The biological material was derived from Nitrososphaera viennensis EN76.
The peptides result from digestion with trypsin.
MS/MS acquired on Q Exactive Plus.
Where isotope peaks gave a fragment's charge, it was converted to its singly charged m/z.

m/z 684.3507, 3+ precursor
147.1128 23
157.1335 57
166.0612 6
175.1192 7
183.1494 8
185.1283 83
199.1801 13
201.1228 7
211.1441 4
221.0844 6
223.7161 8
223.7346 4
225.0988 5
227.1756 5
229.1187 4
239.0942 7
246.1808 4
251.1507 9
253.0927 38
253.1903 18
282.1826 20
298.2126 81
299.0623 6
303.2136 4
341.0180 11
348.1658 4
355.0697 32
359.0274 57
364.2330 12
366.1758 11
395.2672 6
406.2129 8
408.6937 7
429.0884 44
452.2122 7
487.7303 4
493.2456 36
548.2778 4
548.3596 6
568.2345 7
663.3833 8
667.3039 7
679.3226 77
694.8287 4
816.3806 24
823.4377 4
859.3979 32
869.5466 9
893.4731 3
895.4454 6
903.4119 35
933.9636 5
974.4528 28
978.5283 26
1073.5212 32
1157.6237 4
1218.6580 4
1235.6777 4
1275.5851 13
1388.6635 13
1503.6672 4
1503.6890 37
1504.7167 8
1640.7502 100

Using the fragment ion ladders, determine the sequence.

With m/z 684.3507 and charge 3+, the precursor has a neutral mass of 2050.030 Da.

y series read C-terminus first; origin at water plus a proton (19.018):
y1 147.1128: +128.0950 = K
y2 246.1808: +99.0680 = V
y3 406.2129: +160.0321 = C(+57.02)
y4 493.2456: +87.0327 = S
y5 679.3226: +186.0770 = W
y6 816.3806: +137.0580 = H
y7 903.4119: +87.0313 = S
y8 974.4528: +71.0409 = A
y9 1073.5212: +99.0684 = V
y11 1275.5851: +202.0639 = a gap that may be A + M, or D + S (this step gives no order)
y12 1388.6635: +113.0784 = L/I
y13 1503.6890: +115.0255 = D
y14 1640.7502: +137.0612 = H
From: last y ion; to: whole peptide (MH+); difference: 410.29 = a stretch of undetermined residues

With a proton (1.007) as the starting point, the b ladder from the N-terminus reads:
b2 185.1283: +184.1210 = a gap that may be A + L/I (this step gives no order)
b3 298.2126: +113.0843 = L/I
b5 548.3596: +250.1470 = a gap that may be H + L/I (this step gives no order)
b6 663.3833: +115.0237 = D
b 978.5283: +315.1450 = a stretch of undetermined residues
b 1235.6777: +257.1494 = a gap that may be E + K, or R + T (this step gives no order)

Across the two ladders, b 298.2126 to the complement of y 1640.7502: 113.08 = L/I

These steps get as far as {184.1210}LLHDL{202.0639}VASHWSC[Carbamidomethyl]VK, leaving the gaps open. Any L could be I.

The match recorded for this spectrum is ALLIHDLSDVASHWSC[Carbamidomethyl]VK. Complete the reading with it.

184.1210: AL, 184.121 by calculation
202.0639: SD, 202.059 by calculation
Peptide mass: 2050.031 Da (calculated).

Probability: 0.99
Fragment matches: 147.1128: y1 | 246.1808: y2 | 406.2129: y3 | 493.2456: y4 | 679.3226: y5 | 816.3806: y6 | 408.6937: y6^2 | 903.4119: y7 | 452.2122: y7^2 | 974.4528: y8 | 487.7303: y8^2 | 1073.5212: y9 | 1275.5851: y11 | 1388.6635: y12 | 694.8287: y12^2 | 1503.6890: y13 | 1640.7502: y14 | 933.9636: y16^2 | 185.1283: b2 | 298.2126: b3 | 548.3596: b5 | 663.3833: b6 | 978.5283: b9 | 1235.6777: b12 | 157.1335: a2 | 199.1801: internal LL-CO | 201.1228: internal LS | 225.0988: internal SH | 227.1756: internal LL | 229.1187: internal DL | 251.1507: internal IH | 253.0927: internal HD | 364.2330: internal LIH | 366.1758: internal IHD